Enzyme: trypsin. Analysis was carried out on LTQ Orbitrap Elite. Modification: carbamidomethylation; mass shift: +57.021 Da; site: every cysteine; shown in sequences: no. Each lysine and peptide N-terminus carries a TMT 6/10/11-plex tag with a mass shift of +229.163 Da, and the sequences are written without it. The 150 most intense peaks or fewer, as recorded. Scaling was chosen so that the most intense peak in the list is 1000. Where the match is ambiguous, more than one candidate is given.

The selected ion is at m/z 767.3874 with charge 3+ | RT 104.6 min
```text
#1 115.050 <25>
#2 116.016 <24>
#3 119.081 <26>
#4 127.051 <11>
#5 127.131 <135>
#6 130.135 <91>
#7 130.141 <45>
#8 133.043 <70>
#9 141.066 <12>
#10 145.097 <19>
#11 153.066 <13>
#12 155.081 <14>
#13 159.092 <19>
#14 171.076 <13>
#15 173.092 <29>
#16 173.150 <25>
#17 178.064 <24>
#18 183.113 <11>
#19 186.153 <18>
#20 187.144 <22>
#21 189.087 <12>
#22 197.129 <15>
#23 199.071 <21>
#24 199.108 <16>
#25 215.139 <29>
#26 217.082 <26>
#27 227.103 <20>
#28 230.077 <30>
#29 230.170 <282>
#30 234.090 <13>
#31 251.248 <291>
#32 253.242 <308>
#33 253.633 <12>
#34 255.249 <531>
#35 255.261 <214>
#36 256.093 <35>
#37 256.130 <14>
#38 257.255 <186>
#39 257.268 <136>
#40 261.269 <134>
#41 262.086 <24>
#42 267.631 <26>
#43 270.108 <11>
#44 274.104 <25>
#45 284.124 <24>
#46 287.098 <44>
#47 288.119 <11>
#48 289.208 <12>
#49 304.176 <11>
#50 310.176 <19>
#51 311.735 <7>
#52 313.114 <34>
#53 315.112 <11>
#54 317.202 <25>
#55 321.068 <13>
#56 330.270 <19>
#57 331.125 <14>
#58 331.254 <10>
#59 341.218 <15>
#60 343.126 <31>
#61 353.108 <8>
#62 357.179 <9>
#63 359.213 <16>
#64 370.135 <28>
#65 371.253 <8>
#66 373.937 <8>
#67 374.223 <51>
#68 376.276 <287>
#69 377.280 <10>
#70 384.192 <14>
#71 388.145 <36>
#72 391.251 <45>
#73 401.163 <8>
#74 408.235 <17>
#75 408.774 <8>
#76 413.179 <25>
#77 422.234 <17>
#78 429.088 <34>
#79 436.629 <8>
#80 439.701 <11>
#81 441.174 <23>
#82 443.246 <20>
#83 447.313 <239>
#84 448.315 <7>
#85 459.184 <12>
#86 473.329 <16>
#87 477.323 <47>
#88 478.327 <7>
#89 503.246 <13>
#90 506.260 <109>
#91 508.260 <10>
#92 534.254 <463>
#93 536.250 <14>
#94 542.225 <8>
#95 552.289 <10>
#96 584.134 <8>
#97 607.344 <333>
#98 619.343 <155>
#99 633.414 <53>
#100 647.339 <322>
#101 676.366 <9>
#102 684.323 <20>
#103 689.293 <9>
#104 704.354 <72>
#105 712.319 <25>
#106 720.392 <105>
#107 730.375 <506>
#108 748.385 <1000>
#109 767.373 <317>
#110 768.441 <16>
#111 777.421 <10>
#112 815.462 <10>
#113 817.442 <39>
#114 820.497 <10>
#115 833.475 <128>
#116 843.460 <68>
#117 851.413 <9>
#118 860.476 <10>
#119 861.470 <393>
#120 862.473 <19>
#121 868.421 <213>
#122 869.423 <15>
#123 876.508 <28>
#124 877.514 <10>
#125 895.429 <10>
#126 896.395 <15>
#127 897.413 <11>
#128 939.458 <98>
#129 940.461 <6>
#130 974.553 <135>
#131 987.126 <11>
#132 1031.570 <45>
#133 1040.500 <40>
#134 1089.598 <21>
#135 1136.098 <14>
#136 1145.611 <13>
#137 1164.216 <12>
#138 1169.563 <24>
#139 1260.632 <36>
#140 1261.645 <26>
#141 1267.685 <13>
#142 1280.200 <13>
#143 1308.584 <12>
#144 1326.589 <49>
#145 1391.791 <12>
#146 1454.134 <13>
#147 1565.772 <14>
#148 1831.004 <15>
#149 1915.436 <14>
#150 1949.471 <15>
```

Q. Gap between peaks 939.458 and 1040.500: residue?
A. Peak-to-peak difference 101.042; matches threonine (T), residue mass 101.048.

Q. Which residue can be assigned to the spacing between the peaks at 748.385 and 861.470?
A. The separation is 113.085, consistent with leucine or isoleucine (L/I) at residue mass 113.084.

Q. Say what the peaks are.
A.
y1	376.276
y2	447.313
y3	607.344
y3^2+	304.176
y4^2+	384.192
y5	868.421
y6	939.458
y7	1040.500
y11	1326.589
b1	317.202
b2	374.223
b3	534.254
b4	647.339
b5	748.385
b6	861.470
b7	974.553
b8	1031.570
b10	1145.611
y11-18	1308.584
b5-18	730.375
b6-18	843.460
a1	289.208
a3	506.260
a4	619.343
a5	720.392
a6	833.475
int(GG)	115.050
int(TA-28)	145.097
int(TA-18)	155.081
int(TA)	173.092
int(IT-28)	187.144
int(DT-28)	189.087
int(IT-18)	197.129
int(DT-18)	199.071
int(IT)	215.139
int(DT)	217.082
int(GGD)	230.077
int(TC-28)	234.090
int(GDT-18)	256.093
int(TC)	262.086
int(DTA-18)	270.108
int(GDT)	274.104
int(GGGD)	287.098
int(DTA)	288.119
int(CC)	321.068
int(GGDT)	331.125
int(IIGG)	341.218
immonium C(cam)	133.043
whole tag	230.170
tag reporter	127.131
tag reporter	130.135
tag reporter	130.141
y1 isotope	377.280
y2 isotope	448.315
b6 isotope	862.473
y5 isotope	869.423
y6 isotope	940.461

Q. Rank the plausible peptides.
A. SGCITIIGGGDTATCCAK
Chance of being right: 99%
Runners-up: none found

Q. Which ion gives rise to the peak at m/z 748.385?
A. The m/z 748.385 peak is b5, meaning the first 5 residues (SGCIT), charge 1+.

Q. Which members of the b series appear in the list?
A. b1, b2, b3, b4, b5, b6, b7, b8 and b10.